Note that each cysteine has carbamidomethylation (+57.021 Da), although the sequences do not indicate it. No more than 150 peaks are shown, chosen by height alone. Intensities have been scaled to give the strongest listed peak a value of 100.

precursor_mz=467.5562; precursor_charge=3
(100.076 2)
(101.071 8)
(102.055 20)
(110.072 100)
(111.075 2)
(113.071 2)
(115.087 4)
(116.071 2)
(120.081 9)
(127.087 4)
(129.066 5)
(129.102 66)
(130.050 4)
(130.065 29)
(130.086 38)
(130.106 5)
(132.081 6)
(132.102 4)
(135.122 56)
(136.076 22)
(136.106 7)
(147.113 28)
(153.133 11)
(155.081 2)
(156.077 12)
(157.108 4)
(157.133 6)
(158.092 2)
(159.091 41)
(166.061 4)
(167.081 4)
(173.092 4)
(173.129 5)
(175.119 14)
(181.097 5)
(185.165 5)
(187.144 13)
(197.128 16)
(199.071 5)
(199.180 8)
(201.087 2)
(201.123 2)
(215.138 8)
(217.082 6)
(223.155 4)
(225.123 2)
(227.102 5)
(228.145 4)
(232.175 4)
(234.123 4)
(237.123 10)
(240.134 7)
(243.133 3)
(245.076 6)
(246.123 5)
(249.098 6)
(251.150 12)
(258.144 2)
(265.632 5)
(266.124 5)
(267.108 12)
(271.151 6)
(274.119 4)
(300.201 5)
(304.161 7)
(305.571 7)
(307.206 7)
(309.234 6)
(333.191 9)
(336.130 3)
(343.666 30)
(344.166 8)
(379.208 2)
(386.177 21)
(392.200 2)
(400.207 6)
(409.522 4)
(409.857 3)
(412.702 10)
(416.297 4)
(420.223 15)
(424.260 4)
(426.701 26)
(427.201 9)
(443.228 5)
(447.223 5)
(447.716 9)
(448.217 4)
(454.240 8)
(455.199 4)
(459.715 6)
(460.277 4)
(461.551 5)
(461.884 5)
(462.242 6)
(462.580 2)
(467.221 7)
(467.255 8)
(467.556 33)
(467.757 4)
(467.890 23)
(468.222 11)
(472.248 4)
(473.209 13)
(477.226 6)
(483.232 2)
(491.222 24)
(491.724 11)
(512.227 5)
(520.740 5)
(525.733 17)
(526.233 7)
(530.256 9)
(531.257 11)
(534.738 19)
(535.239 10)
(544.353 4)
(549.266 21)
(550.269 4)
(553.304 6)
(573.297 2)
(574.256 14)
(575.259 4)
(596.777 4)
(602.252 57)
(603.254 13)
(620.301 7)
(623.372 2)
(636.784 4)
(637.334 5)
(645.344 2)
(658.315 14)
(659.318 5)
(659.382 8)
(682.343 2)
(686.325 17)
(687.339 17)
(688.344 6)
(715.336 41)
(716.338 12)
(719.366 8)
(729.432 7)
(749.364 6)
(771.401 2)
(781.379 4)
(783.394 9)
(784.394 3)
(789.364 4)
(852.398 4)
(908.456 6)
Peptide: RNDSELHESWK, confident, 99%
Modifications: none; Theoretical neutral mass: 1399.6480 Da; Matched intensity: 60%; Protein match: Titin (Ttn, A2ASS6); Position in protein: 7288-7298; Protein's organism: Mus musculus; Measured neutral mass: 1399.647 Da; Cleavage: one end was not made by the enzyme; Order not fixed by the main ion series: R1-N2
Peak labels: E immonium (102.055); H immonium (110.072); H immonium isotope (111.075); y1-18 (129.102); y1-17 (130.086); y1 (147.113); W immonium (159.091); int SE-18 (199.071); int EL-28 (215.138); int SE (217.082); int LH-28 (223.155); int EL-18 (225.123); int EL (243.133); int SW-28 (246.123); int HE-18 (249.098); int LH (251.150); int HE (267.108); b2 (271.151); int SW (274.119); y2 (333.191); y5^2+ (343.666); y5^2+ isotope (344.166); b3 (386.177); y6^2+ (400.207); y3 (420.223); b7^2+ (426.701); b7^2+ isotope (427.201); b4-18 (455.199); precursor-18^3+ (461.551); precursor-18^3+ isotope (461.884); int SELH (467.221); precursor^3+ (467.556); precursor^3+ isotope (467.890); precursor^3+ 2nd isotope (468.222); b4 (473.209); b8^2+ (491.222); b8^2+ isotope (491.724); b9-18^2+ (525.733); b9-18^2+ isotope (526.233); y4-18 (531.257); b9^2+ (534.738); b9^2+ isotope (535.239); y4 (549.266); y4 isotope (550.269); a5 (574.256); a5 isotope (575.259); b5 (602.252); b5 isotope (603.254); y5 (686.325); a6 (687.339); a6 isotope (688.344); b6 (715.336); b6 isotope (716.338); b7 (852.398)

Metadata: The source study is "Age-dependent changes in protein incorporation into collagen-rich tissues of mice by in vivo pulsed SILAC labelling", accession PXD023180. The specimen is from Mus musculus. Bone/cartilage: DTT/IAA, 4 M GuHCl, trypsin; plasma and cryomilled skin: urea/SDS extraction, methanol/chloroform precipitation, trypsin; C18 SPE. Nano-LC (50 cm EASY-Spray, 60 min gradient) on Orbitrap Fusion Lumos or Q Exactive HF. The sample: treatment: pulsed SILAC heavy lysine diet. Enzyme used for proteolysis: trypsin. Frag. method: HCD.